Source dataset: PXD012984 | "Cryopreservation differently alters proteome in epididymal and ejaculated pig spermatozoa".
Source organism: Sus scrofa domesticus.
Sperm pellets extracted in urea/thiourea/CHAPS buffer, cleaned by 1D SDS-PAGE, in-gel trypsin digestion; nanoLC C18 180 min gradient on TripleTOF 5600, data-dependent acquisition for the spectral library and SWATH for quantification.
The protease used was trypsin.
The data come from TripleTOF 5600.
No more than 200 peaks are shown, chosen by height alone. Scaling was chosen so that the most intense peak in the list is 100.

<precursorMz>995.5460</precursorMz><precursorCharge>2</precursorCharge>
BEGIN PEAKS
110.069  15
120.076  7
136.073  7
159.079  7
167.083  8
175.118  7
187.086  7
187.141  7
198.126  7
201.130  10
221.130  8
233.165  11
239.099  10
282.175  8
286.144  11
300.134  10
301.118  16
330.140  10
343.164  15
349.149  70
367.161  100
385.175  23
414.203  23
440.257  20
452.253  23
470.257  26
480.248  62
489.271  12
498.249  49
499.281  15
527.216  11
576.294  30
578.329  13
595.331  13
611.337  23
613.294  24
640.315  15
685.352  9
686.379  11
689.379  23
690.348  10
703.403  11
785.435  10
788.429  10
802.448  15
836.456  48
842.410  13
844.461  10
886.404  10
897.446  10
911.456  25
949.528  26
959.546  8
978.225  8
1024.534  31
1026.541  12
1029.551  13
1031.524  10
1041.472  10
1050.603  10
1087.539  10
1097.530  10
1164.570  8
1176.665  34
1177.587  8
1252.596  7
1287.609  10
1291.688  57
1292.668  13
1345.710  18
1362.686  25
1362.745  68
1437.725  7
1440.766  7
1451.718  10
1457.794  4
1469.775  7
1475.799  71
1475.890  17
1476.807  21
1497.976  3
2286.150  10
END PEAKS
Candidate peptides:
  QATTIIADNIIFLSDQVK (very high, 99%)
Error: -0.4 ppm
Matched intensity: 38%
Cleavages seen: 9 of 17
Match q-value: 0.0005
Protein match: Single-stranded DNA-binding protein (SSBP1, A0A8D1Z1T2)
Organism: Sus scrofa
Neutral mass: 1989.077 Da
Order taken from the database: Q1-I5, N9-I10, D15-K18
Peak labels: {"1475.799": "y13", "1362.745": "y12", "1291.688": "y11", "498.249": "b5-NH3", "836.456": "y7", "1176.665": "y10", "1024.534": "b10-NH3", "576.294": "y5", "949.528": "y8", "911.456": "b9-NH3", "611.337": "b6-NH3", "689.379": "y6", "385.175": "b4-NH3", "1476.807": "y13 13C", "1345.710": "y12-NH3", "489.271": "y4", "1457.794": "y13-H2O"}